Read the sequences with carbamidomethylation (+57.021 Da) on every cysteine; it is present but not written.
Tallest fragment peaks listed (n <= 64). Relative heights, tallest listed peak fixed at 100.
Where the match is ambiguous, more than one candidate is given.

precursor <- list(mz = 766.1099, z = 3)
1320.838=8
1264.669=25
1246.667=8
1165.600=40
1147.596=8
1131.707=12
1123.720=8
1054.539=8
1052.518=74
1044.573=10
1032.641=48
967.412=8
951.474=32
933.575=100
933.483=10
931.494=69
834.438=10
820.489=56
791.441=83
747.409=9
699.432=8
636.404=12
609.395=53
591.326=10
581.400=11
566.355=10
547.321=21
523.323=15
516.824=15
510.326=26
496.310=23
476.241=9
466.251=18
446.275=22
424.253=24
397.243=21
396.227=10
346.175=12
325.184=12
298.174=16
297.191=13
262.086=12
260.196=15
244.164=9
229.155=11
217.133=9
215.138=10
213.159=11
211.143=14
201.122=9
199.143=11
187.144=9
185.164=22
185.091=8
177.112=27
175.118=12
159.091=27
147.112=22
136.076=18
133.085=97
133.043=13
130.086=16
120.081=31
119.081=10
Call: LPSLVVPGGIVVLTCPFTWLK
Confidence: 98%
Other possibilities: none
Modified residues: only the fixed ones
Theoretical neutral mass: 2295.3065 Da
Precursor error: +0.6 ppm
Backbone bonds with an ion: 15 of 20
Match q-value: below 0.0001
Protein match: Uncharacterized protein LOC116292216 (LOC116292216, A0A6P8HG05)
Measured neutral mass: 2295.308 Da
Interpreted peaks:
1320.838=8 (?)
1264.669=25 (y10)
1246.667=8 (y10-18)
1165.600=40 (y9)
1147.596=8 (y9-18)
1131.707=12 (b12)
1123.720=8 (?)
1054.539=8 (?)
1052.518=74 (y8)
1044.573=10 (?)
1032.641=48 (b11)
967.412=8 (?)
951.474=32 (y7)
933.575=100 (b10)
933.483=10 (?)
931.494=69 (?)
834.438=10 (?)
820.489=56 (b9)
791.441=83 (y6)
747.409=9 (?)
699.432=8 (?)
636.404=12 (?)
609.395=53 (b6)
591.326=10 (?)
581.400=11 (a6)
566.355=10 (?)
547.321=21 (y4)
523.323=15 (int PGGIVV)
516.824=15 (?)
510.326=26 (b5)
496.310=23 (int PSLVV)
476.241=9 (y7^2+)
466.251=18 (?)
446.275=22 (y3)
424.253=24 (int PGGIV)
397.243=21 (int PSLV)
396.227=10 (y6^2+)
346.175=12 (int PFT)
325.184=12 (int PGGI)
298.174=16 (b3)
297.191=13 (?)
262.086=12 (int TC)
260.196=15 (y2)
244.164=9 (?)
229.155=11 (?)
217.133=9 (?)
215.138=10 (int LT)
213.159=11 (int LV)
211.143=14 (b2)
201.122=9 (int SL)
199.143=11 (int VV)
187.144=9 (int LT-28)
185.164=22 (int LV-28)
185.091=8 (int PS)
177.112=27 (?)
175.118=12 (?)
159.091=27 (immonium W)
147.112=22 (y1)
136.076=18 (?)
133.085=97 (?)
133.043=13 (immonium C(cam))
130.086=16 (y1-17)
120.081=31 (immonium F)
119.081=10 (?)

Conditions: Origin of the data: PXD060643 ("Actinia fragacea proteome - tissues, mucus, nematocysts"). Sample source (organism): Actinia fragacea. Sample details: material: nematocysts; extract: SDT buffer protein extract, trypsin digest. Protease used: trypsin. Spectra were acquired on Q Exactive HF.